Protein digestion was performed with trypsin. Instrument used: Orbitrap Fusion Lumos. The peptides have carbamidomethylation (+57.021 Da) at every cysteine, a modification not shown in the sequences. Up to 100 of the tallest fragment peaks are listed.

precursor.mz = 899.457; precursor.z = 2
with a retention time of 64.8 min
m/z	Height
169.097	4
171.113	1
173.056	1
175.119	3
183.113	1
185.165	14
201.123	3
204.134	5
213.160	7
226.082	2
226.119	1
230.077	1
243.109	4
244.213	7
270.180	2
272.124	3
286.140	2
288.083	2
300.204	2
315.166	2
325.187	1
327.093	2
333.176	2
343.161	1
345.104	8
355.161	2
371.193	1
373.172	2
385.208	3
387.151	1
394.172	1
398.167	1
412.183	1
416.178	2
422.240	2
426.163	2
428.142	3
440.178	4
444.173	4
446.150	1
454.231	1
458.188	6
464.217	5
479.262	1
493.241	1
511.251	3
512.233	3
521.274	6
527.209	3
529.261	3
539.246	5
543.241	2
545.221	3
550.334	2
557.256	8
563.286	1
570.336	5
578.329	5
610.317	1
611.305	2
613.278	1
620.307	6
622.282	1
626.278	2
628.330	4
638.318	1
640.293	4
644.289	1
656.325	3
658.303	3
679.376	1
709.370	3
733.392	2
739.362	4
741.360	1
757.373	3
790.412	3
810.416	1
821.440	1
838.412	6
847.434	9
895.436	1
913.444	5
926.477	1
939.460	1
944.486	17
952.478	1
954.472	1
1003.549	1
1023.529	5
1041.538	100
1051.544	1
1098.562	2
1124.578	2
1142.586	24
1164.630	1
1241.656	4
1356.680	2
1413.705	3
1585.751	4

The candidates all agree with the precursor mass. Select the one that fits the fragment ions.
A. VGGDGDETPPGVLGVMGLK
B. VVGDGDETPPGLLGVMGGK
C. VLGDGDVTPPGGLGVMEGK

Option: C; peptide: VLGDGDVTPPGGLGVMEGK. How many b and y ions match? 0 for A, 4 for B and 22 for C.

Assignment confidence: almost certain
Peak identities: 171.113 -> LG internal | 173.056 -> GD internal | 183.113 -> VT-H2O internal | 185.165 -> a2 | 201.123 -> VT internal | 204.134 -> y2 | 213.160 -> b2 | 230.077 -> GDG internal | 270.180 -> b3 | 272.124 -> GDV internal | 286.140 -> LGD internal | 288.083 -> DGD internal | 315.166 -> y3-H2O | 325.187 -> PGGL internal | 333.176 -> y3 | 343.161 -> LGDG internal | 345.104 -> GDGD internal | 373.172 -> GDVT internal | 385.208 -> b4 | 387.151 -> DGDV internal | 422.240 -> PPGGL internal | 464.217 -> y4 | 479.262 -> PPGGLG internal | 521.274 -> y11++ | 529.261 -> a6 | 539.246 -> b6-H2O | 557.256 -> b6 | 563.286 -> y5 | 620.307 -> y6 | 628.330 -> a7 | 638.318 -> b7-H2O | 656.325 -> b7 | 733.392 -> y7 | 739.362 -> b8-H2O | 757.373 -> b8 | 790.412 -> y8 | 847.434 -> y9 | 926.477 -> y10-H2O | 944.486 -> y10 | 1023.529 -> y11-H2O | 1041.538 -> y11 | 1124.578 -> y12-H2O | 1142.586 -> y12 | 1241.656 -> y13 | 1356.680 -> y14 | 1413.705 -> y15 | 1585.751 -> y17